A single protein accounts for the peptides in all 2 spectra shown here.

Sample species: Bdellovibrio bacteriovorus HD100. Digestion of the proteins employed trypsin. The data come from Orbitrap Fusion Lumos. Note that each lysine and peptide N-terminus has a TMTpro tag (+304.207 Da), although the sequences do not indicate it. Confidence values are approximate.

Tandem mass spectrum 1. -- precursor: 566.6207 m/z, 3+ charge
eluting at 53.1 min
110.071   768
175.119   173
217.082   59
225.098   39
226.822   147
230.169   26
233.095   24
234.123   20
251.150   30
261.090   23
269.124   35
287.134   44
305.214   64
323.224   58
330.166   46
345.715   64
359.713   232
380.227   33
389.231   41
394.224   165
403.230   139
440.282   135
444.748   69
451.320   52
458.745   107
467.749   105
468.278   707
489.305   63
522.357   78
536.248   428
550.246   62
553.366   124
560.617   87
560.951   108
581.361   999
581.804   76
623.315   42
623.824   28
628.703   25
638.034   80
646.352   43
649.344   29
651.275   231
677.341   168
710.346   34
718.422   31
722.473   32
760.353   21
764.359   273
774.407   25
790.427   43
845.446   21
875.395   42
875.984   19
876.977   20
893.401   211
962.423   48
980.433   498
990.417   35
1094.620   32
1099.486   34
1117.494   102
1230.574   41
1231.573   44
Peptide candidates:
1) YLHSEIDTMER (prob. 99%)
Marked peaks: 175.119 = y1, 536.248 = y4, 651.275 = y5, 764.359 = y6, 893.401 = y7, 980.433 = y8, 1117.494 = y9, 1230.574 = y10, 468.278 = b1, 581.361 = b2, 718.422 = b3, 359.713 = b3 2+, 403.230 = b4 2+, 467.749 = b5 2+, 581.804 = b7 2+, 287.134 = y2-NH3, 875.395 = y7-H2O, 962.423 = y8-H2O, 1099.486 = y9-H2O, 550.246 = y9-H2O 2+, 394.224 = b4-H2O 2+, 458.745 = b5-H2O 2+, 440.282 = a1, 553.366 = a2, 560.617 = precursor-H2O 3+, 217.082 = SE internal, 225.098 = HS internal, 233.095 = TM internal, 251.150 = LH internal, 261.090 = ME internal, 330.166 = SEI internal, 110.071 = immonium H, 305.214 = tag ion, 560.951 = precursor-H2O 3+ iso1, 1231.573 = y10 iso1

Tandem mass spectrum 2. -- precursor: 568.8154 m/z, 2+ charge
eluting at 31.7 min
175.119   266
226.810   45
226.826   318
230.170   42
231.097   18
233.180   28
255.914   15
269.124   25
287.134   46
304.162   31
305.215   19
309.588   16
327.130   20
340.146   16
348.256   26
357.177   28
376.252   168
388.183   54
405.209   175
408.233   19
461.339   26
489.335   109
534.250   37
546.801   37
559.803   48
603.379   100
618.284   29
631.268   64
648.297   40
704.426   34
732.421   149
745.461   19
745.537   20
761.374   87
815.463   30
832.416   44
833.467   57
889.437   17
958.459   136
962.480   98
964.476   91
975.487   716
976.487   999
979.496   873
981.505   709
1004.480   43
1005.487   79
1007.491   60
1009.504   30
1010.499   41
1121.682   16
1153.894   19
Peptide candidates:
1) AINETER (prob. 99%)
Marked peaks: 175.119 = y1, 304.162 = y2, 405.209 = y3, 534.250 = y4, 648.297 = y5, 761.374 = y6, 376.252 = b1, 489.335 = b2, 603.379 = b3, 732.421 = b4, 833.467 = b5, 287.134 = y2-NH3, 388.183 = y3-NH3, 631.268 = y5-NH3, 815.463 = b5-H2O, 348.256 = a1, 461.339 = a2, 704.426 = a4, 559.803 = precursor-H2O 2+, 357.177 = INE internal, 305.215 = tag ion

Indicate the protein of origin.
UvrABC system protein B (uvrB, Q6MKS1).

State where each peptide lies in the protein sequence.
YLHSEIDTMER (533-543), AINETER (622-628).

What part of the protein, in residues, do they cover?
18 out of 745 residues (2%).